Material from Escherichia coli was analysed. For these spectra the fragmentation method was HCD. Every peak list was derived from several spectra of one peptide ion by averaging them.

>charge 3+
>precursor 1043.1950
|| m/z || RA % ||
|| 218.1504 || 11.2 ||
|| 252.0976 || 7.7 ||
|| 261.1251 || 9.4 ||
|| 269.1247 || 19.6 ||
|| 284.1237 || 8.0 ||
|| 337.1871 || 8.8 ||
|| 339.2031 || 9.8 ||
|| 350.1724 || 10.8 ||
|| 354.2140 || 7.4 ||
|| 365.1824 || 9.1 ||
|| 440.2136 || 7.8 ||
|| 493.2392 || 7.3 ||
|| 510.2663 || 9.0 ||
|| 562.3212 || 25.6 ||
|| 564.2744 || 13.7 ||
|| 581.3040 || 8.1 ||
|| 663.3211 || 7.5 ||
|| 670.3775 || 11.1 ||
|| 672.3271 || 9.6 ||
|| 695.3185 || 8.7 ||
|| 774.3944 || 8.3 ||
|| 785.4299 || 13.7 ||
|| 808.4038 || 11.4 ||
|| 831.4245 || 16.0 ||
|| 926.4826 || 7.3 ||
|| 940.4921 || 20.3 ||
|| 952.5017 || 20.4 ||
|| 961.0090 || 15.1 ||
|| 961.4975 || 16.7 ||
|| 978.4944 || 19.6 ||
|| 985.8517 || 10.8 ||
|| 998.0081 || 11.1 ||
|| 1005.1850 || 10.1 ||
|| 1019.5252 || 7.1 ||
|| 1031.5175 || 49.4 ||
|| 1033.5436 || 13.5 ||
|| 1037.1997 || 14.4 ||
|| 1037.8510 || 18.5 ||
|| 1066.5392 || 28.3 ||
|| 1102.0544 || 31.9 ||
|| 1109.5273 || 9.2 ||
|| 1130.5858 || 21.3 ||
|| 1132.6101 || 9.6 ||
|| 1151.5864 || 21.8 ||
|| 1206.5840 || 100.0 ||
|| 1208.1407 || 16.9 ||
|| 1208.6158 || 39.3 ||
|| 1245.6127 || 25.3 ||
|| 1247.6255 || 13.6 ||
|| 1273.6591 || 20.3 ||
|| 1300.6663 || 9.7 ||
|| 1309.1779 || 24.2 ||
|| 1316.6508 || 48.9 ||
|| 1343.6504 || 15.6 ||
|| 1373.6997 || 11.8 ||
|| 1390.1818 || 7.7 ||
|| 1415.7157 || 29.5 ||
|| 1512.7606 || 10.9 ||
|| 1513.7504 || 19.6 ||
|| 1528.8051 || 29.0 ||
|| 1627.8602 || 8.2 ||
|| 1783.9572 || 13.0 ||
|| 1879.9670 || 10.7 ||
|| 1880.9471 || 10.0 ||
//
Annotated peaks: 218.1504 -> y2, 252.0976 -> b3-H2O, 339.2031 -> int PLQ, 365.1824 -> b4-H2O, 493.2392 -> b5-H2O, 562.3212 -> y6, 564.2744 -> b6-H2O, 663.3211 -> y13-H2O++, 672.3271 -> y13++, 695.3185 -> b7-H2O, 774.3944 -> y8, 808.4038 -> b8-H2O, 831.4245 -> y9, 940.4921 -> y19++, 952.5017 -> b19-H2O++, 961.4975 -> b19++, 978.4944 -> y10, 985.8517 -> y29+++, 998.0081 -> y20++, 1037.1997 -> prec-H2O+++, 1066.5392 -> y21++, 1102.0544 -> y22++, 1109.5273 -> y11, 1151.5864 -> y23++, 1206.5840 -> y12, 1208.1407 -> y24++, 1273.6591 -> y25++, 1300.6663 -> y26-NH3++, 1309.1779 -> y26++, 1343.6504 -> y13, 1390.1818 -> b28-H2O++, 1513.7504 -> y15, 1879.9670 -> y19, 1880.9471 -> y19 isotope
Rank 1: N[+0.9840]GPLQAMLVAHDGPVLGLHPMFGPDSGSLAK - high, 99%
PTMs: deamidation on N1
Molecular formula: C139H219N37O41S2
Explained intensity: 54%
Cleavages seen: 18 of 30
Taxon: Escherichia coli
Residues whose order the peaks leave open: N1-G2, P3-Q5, G13-L16, G17-L18, P24-D25, S26-L29, A30-K31